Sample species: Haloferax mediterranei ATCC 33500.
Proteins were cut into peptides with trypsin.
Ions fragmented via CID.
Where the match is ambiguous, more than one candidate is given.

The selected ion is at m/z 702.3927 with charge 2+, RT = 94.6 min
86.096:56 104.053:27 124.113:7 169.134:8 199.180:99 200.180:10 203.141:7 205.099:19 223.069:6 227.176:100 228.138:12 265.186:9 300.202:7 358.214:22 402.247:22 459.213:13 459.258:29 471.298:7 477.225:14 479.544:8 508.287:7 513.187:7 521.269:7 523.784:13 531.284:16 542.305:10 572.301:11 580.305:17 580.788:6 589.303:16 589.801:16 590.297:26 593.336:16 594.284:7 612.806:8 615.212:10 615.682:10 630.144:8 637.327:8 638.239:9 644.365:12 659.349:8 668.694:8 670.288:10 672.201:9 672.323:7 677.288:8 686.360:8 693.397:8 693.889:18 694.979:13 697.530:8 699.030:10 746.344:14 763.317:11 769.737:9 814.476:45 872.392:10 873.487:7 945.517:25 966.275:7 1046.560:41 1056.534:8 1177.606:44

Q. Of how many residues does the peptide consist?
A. 12 residues long.

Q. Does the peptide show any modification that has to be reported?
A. None.

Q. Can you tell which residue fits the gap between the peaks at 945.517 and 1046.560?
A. Gap 101.043: threonine (T), residue mass 101.048.

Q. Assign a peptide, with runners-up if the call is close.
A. LIMTMLGLENIR
Match confidence: 99%

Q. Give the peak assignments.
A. 86.096 immonium L/I; 104.053 immonium M; 199.180 a2; 227.176 b2; 358.214 b3; 402.247 y3; 459.258 b4; 523.784 y9++; 531.284 y4; 572.301 b5-H2O; 580.305 y10-H2O++; 580.788 y10-NH3++; 589.303 y10++; 589.801 y10++ isotope; 590.297 b5; 637.327 y11-NH3++; 644.365 y5; 693.397 p-H2O++; 693.889 p-NH3++; 814.476 y7; 873.487 b8; 945.517 y8; 1046.560 y9; 1177.606 y10

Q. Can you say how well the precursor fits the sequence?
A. The calculated m/z equals 702.3911; accordingly, the error equals +2.3 ppm.

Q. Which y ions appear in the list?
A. y3, y4, y5, y7, y8, y9 and y10.

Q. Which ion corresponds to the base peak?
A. Identity of m/z 227.176: b2 - the first 2 residues (LI), charge 1+.

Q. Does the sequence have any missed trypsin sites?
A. Missed cleavages: none.